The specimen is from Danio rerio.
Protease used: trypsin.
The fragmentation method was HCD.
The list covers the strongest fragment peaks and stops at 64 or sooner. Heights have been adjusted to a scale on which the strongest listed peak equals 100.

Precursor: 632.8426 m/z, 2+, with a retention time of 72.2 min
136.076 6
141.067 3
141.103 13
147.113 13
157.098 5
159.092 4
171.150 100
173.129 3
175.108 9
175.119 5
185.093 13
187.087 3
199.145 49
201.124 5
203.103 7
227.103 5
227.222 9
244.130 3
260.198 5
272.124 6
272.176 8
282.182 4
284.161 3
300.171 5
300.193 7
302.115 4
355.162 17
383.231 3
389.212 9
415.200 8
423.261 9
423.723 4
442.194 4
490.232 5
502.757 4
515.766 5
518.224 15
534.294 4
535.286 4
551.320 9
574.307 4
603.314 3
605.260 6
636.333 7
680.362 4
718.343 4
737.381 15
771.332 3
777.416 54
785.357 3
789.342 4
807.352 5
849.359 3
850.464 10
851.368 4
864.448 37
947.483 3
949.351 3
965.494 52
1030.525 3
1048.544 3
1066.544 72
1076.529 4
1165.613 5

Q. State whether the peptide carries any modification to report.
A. No, there is none to report.

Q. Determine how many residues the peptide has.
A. Residues: 11.

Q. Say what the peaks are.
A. 136.076 immonium Y, 147.113 y1, 157.098 internal-SP-CO, 171.150 a2, 173.129 internal-VT-CO, 175.108 internal-TT-CO, 185.093 internal-SP, 199.145 b2, 201.124 internal-VT, 203.103 internal-TT, 227.103 internal-PE, 260.198 y2, 282.182 b3-H2O, 300.193 b3, 355.162 internal-PEQ, 383.231 b4-H2O, 389.212 y6++, 423.261 y3, 423.723 y7-H2O++, 442.194 internal-SPEQ, 518.224 internal-PEQY, 534.294 y4-NH3, 551.320 y4, 574.307 y10-H2O++, 680.362 y5, 777.416 y6, 864.448 y7, 947.483 y8-H2O, 965.494 y8, 1066.544 y9, 1165.613 y10

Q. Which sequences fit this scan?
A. VVTTSPEQYIK [99%]

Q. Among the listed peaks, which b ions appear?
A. b2 and b3.

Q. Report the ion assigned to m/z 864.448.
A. m/z 864.448 is y7: the last 7 residues (SPEQYIK), charge 1+.